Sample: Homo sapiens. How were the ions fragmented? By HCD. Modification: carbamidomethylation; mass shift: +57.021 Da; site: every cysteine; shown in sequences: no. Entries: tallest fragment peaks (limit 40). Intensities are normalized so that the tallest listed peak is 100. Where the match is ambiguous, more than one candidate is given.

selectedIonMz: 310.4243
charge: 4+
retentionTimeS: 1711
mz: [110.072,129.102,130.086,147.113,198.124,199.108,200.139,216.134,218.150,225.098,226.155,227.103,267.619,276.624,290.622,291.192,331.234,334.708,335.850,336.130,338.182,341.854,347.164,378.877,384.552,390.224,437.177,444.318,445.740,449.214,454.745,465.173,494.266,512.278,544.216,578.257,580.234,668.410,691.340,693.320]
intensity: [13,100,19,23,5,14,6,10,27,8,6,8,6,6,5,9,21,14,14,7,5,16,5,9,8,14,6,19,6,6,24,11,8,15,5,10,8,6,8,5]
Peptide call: SKPEESHLLAK
Confidence in the match: firm
Theoretical neutral mass: 1237.6667 Da
Precursor mass error: +1.2 ppm
Share of listed intensity explained: 79%
Bonds covered: 8 of 10
Protein: Proenkephalin-A (PENK, P01210)
Protein positions: 88-98
Species: Homo sapiens
Annotation: H immonium (110.072), y1-H2O (129.102), y1-NH3 (130.086), y1 (147.113), b2-H2O (198.124), b2-NH3 (199.108), y2-H2O (200.139), b2 (216.134), y2 (218.150), int SH (225.098), int KP (226.155), int PE (227.103), y5++ (291.192), y3 (331.234), y6++ (334.708), int SHL (338.182), y9+++ (341.854), y10+++ (384.552), y7-H2O++ (390.224), y4 (444.318), y8-H2O++ (454.745), y9++ (512.278), int PEESH (580.234), y6 (668.410), int PEESHL (693.320)